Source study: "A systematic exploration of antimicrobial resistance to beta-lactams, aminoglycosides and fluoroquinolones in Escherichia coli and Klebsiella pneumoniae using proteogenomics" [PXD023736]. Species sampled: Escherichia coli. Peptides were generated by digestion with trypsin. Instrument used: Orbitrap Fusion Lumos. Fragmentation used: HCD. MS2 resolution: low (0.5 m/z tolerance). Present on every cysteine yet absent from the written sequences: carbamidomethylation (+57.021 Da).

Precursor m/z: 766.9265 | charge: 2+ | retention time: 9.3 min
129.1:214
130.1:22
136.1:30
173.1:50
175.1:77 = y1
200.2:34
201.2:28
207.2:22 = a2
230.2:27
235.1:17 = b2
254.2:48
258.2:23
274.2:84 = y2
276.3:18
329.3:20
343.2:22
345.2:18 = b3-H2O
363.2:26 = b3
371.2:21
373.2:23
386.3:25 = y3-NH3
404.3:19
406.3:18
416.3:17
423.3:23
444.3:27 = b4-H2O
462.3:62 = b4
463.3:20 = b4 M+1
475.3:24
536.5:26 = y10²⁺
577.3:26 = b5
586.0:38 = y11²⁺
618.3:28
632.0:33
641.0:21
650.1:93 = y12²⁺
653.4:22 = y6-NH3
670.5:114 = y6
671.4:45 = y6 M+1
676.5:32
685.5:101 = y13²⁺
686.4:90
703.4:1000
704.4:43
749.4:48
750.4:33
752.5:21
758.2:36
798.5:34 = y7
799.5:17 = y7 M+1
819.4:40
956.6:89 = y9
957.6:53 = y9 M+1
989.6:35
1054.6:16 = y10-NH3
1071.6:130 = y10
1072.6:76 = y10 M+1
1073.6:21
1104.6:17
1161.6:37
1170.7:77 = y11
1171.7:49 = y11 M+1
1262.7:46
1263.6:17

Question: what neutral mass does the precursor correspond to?
1531.838 Da = 2 × (m/z − 1.00728).

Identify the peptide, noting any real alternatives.
YAKVDGTKPVAEVR (prob. 99%)

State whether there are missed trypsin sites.
1 skipped, after K3.

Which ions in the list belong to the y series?
y1, y2, y6, y7, y9, y10, y11, y12 and y13.

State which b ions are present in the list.
b2, b3, b4 and b5.